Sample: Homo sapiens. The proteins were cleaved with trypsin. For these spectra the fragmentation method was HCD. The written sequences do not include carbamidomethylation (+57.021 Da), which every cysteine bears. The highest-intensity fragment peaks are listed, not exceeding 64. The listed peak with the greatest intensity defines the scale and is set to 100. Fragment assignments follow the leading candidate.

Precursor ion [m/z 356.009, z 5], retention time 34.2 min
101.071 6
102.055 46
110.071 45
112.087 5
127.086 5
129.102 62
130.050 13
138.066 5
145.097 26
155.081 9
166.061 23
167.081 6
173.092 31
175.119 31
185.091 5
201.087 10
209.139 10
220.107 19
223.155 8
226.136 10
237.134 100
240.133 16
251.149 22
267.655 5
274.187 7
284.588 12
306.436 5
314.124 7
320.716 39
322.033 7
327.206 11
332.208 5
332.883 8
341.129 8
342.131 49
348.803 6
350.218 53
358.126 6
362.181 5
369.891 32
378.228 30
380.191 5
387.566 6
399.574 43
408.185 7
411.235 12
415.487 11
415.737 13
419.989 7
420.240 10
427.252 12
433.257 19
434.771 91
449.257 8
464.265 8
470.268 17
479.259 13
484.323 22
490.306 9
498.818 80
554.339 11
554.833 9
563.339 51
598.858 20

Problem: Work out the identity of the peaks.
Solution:
imm(E): 102.06
imm(H): 110.07
imm(R-NH3): 112.09
internal-TA-CO: 145.10
internal-TA-H2O: 155.08
internal-TA: 173.09
y1: 175.12
internal-AE: 201.09
a2: 209.14
internal-HL-CO: 223.16
b2: 237.13
b4++: 240.13
internal-HL: 251.15
y2: 274.19
y5++: 320.72
b3-H2O: 332.21
y8+++: 332.88
b3: 350.22
internal-HLE-H2O: 362.18
y6++: 378.23
internal-HLE: 380.19
y10+++: 399.57
y11+++: 433.26
y7++: 434.77
b4: 479.26
y4: 484.32
y8-NH3++: 490.31
y8++: 498.82
y9-H2O++: 554.34
y9++: 563.34
y10++: 598.86

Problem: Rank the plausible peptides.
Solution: VHLETAEKLDRPLVR, very strong

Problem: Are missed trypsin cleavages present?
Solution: 1, located after K8.

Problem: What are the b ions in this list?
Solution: b2, b3 and b4.

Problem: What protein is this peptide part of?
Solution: Tektin-like protein 1 (TEKTL1, Q8IYK2), residues 385 to 399.

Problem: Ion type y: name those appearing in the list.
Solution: y1, y2, y4, y5, y6, y7, y8, y9, y10 and y11.